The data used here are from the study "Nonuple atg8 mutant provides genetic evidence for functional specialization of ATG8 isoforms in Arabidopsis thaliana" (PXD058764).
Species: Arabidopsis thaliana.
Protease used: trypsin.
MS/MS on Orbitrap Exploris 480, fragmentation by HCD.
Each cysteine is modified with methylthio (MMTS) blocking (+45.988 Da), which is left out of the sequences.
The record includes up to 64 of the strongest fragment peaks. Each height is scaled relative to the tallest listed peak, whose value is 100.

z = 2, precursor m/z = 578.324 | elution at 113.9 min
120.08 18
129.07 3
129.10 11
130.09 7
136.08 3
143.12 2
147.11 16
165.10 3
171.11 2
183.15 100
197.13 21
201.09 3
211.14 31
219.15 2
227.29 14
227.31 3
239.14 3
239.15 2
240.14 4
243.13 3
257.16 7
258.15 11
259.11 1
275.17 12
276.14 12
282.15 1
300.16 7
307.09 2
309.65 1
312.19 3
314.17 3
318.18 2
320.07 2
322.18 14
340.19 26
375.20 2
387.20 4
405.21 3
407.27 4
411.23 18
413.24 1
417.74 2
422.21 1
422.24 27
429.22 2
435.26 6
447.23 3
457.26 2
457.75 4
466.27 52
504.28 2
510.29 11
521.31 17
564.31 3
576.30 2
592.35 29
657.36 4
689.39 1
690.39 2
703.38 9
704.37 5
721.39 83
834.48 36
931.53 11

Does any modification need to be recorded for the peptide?
Yes. Modification list: cyclisation to pyroglutamate on the N-terminus.

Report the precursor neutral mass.
1154.633 Da, calculated as (m/z − 1.00728) × 2.

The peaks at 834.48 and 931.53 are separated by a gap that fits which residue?
Measured gap 97.05 versus residue mass 97.05: a match to proline (P).

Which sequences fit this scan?
1) (pyro)-QIPIEAVFQK - near certain

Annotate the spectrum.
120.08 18 Imm-F
129.07 3 ?
129.10 11 y1-H2O
130.09 7 y1-NH3
136.08 3 ?
143.12 2 internal AV-CO
147.11 16 y1
165.10 3 ?
171.11 2 internal AV
183.15 100 internal IP-CO
197.13 21 a2
201.09 3 internal EA
211.14 31 internal IP
219.15 2 ?
227.29 14 ?
227.31 3 ?
239.14 3 ?
239.15 2 ?
240.14 4 ?
243.13 3 internal IE
257.16 7 y2-H2O
258.15 11 y2-NH3
259.11 1 ?
275.17 12 y2
276.14 12 internal FQ
282.15 1 internal EAV-H2O
300.16 7 internal EAV
307.09 2 ?
309.65 1 ?
312.19 3 ?
314.17 3 internal IEA
318.18 2 internal AVF
320.07 2 ?
322.18 14 b3
340.19 26 internal PIE
375.20 2 internal VFQ
387.20 4 ?
405.21 3 y3-NH3
407.27 4 a4
411.23 18 internal PIEA
413.24 1 internal IEAV
417.74 2 y7 2+
422.21 1 ?
422.24 27 y3
429.22 2 ?
435.26 6 b4
447.23 3 internal EAVF
457.26 2 y8-H2O 2+
457.75 4 y8-NH3 2+
466.27 52 y8 2+
504.28 2 y4-NH3
510.29 11 internal PIEAV
521.31 17 y4
564.31 3 b5
576.30 2 ?
592.35 29 y5
657.36 4 internal PIEAVF
689.39 1 ?
690.39 2 ?
703.38 9 y6-H2O
704.37 5 y6-NH3
721.39 83 y6
834.48 36 y7
931.53 11 y8